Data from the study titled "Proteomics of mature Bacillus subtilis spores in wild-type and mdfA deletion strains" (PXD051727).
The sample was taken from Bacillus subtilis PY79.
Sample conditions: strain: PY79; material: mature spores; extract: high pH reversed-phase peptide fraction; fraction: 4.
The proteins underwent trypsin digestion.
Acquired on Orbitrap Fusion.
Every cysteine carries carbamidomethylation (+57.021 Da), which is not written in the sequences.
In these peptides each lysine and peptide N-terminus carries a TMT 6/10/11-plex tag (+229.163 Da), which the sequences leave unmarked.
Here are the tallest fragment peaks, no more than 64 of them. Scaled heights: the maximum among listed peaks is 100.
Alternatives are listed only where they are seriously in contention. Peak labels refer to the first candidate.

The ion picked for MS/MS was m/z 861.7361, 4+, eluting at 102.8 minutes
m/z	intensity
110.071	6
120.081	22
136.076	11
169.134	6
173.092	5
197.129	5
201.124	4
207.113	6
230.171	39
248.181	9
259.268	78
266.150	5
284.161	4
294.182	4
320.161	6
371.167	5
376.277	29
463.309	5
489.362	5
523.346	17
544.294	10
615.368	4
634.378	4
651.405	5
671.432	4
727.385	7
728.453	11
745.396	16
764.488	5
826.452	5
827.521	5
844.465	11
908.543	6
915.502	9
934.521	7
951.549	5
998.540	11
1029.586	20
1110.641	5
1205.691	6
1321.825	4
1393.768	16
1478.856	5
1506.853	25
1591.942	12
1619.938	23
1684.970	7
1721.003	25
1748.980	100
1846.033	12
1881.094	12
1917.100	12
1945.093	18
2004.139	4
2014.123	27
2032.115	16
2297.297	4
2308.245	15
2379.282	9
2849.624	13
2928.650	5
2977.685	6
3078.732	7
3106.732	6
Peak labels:
230.171: cleaved tag
376.277: y(1)
1029.586: b(9)
728.453: b(6)
827.521: b(7)
463.309: y(2)
671.432: b(5)
Plausible peptides:
#1 AGITVGVSDIVVLDDKQEILEEAQSK	0.60
Precursor neutral mass: 3442.915 Da